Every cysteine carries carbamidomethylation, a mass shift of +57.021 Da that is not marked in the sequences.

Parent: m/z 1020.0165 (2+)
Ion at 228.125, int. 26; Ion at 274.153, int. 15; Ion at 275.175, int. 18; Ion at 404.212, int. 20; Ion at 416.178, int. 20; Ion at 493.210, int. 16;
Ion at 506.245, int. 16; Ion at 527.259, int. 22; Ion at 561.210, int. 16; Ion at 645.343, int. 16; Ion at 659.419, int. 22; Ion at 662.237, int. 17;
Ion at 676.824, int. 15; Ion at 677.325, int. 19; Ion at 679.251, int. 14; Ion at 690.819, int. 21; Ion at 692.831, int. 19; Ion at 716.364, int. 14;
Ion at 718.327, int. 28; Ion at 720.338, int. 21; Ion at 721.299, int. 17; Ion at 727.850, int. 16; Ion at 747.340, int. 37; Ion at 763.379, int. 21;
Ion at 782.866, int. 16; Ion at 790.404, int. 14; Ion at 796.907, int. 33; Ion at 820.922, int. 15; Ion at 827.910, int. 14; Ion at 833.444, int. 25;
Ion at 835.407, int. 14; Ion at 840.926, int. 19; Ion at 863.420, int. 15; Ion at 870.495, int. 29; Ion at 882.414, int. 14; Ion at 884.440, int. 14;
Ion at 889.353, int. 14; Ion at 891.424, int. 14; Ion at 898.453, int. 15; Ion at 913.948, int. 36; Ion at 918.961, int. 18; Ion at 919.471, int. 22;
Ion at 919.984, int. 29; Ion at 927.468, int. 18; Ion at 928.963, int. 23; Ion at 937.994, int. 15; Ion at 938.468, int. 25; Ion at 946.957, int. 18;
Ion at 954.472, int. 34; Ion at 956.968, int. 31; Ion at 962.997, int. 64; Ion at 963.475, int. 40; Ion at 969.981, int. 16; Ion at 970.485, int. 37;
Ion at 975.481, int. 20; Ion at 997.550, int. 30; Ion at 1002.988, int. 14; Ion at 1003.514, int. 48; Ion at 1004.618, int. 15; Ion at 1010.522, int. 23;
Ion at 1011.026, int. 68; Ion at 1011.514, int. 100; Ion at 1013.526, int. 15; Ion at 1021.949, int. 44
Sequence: DAFLHYHDLGPNLASQLK (90%)
Mods: none | Mass error: -4.3 ppm | Intensity explained: 24% | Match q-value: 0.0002 | Precursor neutral mass: 2038.018 Da
Ions assigned:
Ion at 228.125, int. 26 [unassigned]; Ion at 274.153, int. 15 [unassigned]; Ion at 275.175, int. 18 [unassigned]; Ion at 404.212, int. 20 [unassigned]; Ion at 416.178, int. 20 [unassigned]; Ion at 493.210, int. 16 [unassigned];
Ion at 506.245, int. 16 [unassigned]; Ion at 527.259, int. 22 [unassigned]; Ion at 561.210, int. 16 [unassigned]; Ion at 645.343, int. 16 [unassigned]; Ion at 659.419, int. 22 [y6]; Ion at 662.237, int. 17 [unassigned];
Ion at 676.824, int. 15 [unassigned]; Ion at 677.325, int. 19 [unassigned]; Ion at 679.251, int. 14 [unassigned]; Ion at 690.819, int. 21 [b12(2+)]; Ion at 692.831, int. 19 [unassigned]; Ion at 716.364, int. 14 [unassigned];
Ion at 718.327, int. 28 [unassigned]; Ion at 720.338, int. 21 [unassigned]; Ion at 721.299, int. 17 [unassigned]; Ion at 727.850, int. 16 [unassigned]; Ion at 747.340, int. 37 [b6]; Ion at 763.379, int. 21 [unassigned];
Ion at 782.866, int. 16 [b14(2+)]; Ion at 790.404, int. 14 [unassigned]; Ion at 796.907, int. 33 [y14(2+)]; Ion at 820.922, int. 15 [unassigned]; Ion at 827.910, int. 14 [unassigned]; Ion at 833.444, int. 25 [unassigned];
Ion at 835.407, int. 14 [unassigned]; Ion at 840.926, int. 19 [unassigned]; Ion at 863.420, int. 15 [unassigned]; Ion at 870.495, int. 29 [y8]; Ion at 882.414, int. 14 [unassigned]; Ion at 884.440, int. 14 [unassigned];
Ion at 889.353, int. 14 [unassigned]; Ion at 891.424, int. 14 [unassigned]; Ion at 898.453, int. 15 [unassigned]; Ion at 913.948, int. 36 [unassigned]; Ion at 918.961, int. 18 [unassigned]; Ion at 919.471, int. 22 [unassigned];
Ion at 919.984, int. 29 [unassigned]; Ion at 927.468, int. 18 [unassigned]; Ion at 928.963, int. 23 [unassigned]; Ion at 937.994, int. 15 [unassigned]; Ion at 938.468, int. 25 [b17-NH3(2+)]; Ion at 946.957, int. 18 [b17(2+)];
Ion at 954.472, int. 34 [unassigned]; Ion at 956.968, int. 31 [unassigned]; Ion at 962.997, int. 64 [unassigned]; Ion at 963.475, int. 40 [unassigned]; Ion at 969.981, int. 16 [unassigned]; Ion at 970.485, int. 37 [unassigned];
Ion at 975.481, int. 20 [unassigned]; Ion at 997.550, int. 30 [unassigned]; Ion at 1002.988, int. 14 [unassigned]; Ion at 1003.514, int. 48 [unassigned]; Ion at 1004.618, int. 15 [unassigned]; Ion at 1010.522, int. 23 [unassigned];
Ion at 1011.026, int. 68 [precursor-H2O(2+)]; Ion at 1011.514, int. 100 [precursor-NH3(2+)]; Ion at 1013.526, int. 15 [unassigned]; Ion at 1021.949, int. 44 [unassigned]

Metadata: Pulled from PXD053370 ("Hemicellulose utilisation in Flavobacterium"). The sample analysed here came from Flavobacterium sp. F52. Experimental condition: material: whole cells; medium: minimal A medium with glucose. The peptides result from digestion with trypsin. The experiment used Orbitrap Fusion as its mass spectrometer.